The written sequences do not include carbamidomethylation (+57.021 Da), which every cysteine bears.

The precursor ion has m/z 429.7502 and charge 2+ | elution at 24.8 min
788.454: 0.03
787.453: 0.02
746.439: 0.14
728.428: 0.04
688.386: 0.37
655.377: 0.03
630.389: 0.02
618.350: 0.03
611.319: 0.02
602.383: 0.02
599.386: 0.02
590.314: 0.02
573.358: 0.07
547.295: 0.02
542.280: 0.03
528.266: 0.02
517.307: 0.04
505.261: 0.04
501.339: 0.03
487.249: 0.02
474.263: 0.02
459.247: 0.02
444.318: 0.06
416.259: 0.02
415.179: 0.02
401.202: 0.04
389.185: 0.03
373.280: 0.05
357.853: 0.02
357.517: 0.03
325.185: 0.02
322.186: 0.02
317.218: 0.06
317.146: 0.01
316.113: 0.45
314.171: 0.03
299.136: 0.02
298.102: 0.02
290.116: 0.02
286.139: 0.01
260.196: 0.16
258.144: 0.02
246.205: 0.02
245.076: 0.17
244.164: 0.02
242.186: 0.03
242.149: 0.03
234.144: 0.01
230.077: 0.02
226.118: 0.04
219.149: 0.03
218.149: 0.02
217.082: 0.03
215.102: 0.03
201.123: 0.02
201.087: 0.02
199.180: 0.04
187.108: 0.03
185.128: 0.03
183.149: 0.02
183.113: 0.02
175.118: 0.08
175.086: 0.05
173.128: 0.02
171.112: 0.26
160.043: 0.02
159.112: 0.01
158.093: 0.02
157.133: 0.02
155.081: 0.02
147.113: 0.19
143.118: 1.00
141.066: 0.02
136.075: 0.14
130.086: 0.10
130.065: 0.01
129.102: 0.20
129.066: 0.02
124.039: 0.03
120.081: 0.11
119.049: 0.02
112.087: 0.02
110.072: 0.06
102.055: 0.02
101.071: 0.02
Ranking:
#1 AVDEALIK	0.99
Chemical formula: C38H67N9O13
Monoisotopic mass: 857.4858 Da
Measured neutral mass: 857.486 Da
Assigned peaks: a2 at 143.118, int. DEA at 316.113, y6 at 688.386, b2 at 171.112, y1-H2O at 129.102, y1 at 147.113, int. DE at 245.076, y2 at 260.196, y1-NH3 at 130.086, y5 at 573.358, y4 at 444.318, y3 at 373.280, int. VD-CO at 187.108, int. EAL at 314.171, int. DE-CO at 217.082, int. AL at 185.128, y2-H2O at 242.186, int. VD at 215.102, int. EA at 201.087, int. AL-CO at 157.133, imm. E at 102.055, y7 at 787.453, b4 at 415.179, int. DEA-H2O at 298.102, a3 at 258.144, b3 at 286.139

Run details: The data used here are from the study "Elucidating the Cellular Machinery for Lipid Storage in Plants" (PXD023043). The sample material stems from Nicotiana benthamiana. Leaf lysate GFP-Trap affinity capture, SDS elution, stacking-gel concentration, reduction/alkylation, in-gel trypsin digestion; nanoLC (EASY-nLC 1000, PepMap C18) MS/MS on Q Exactive. The sample: material: leaf GFP affinity capture eluate; extract: GFP-Trap pull-down, in-gel trypsin digest. The protein sample was treated with trypsin for digestion. Note that the instrument was Q Exactive.